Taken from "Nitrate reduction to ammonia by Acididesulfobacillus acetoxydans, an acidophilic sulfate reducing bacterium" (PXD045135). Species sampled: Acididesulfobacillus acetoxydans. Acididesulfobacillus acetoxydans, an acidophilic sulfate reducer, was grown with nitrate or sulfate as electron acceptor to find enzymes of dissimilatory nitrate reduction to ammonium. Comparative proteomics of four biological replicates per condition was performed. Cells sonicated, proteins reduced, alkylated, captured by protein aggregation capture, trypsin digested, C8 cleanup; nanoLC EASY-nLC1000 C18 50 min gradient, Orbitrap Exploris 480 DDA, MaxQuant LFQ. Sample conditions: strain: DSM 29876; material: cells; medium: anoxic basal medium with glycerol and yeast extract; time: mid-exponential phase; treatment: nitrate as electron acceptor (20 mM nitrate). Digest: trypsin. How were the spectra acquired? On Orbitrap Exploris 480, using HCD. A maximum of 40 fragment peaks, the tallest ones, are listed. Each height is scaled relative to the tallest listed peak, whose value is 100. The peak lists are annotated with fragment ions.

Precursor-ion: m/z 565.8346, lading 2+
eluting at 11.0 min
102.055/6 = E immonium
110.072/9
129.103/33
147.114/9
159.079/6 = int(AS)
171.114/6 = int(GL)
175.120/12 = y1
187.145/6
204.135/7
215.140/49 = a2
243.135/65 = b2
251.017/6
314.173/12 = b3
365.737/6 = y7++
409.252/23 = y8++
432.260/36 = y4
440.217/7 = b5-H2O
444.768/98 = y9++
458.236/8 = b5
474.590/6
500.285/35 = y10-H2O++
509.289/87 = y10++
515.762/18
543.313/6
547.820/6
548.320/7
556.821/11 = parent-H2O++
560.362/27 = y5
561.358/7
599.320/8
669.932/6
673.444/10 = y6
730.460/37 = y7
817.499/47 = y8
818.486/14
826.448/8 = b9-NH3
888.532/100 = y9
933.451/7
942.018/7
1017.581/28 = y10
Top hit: IEASGLKGSLR, firm
PTMs: none
Formula: C48H87N15O16
Matched intensity: 82%
Backbone bonds with an ion: 8 of 10
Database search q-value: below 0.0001
Protein match: CRISPR system Cmr subunit Cmr4 (DEACI_0430, A0A8S0VYA5)
Protein positions: 42-52
Protein's organism: Acididesulfobacillus acetoxydans
Order not fixed by the main ion series: G8-L10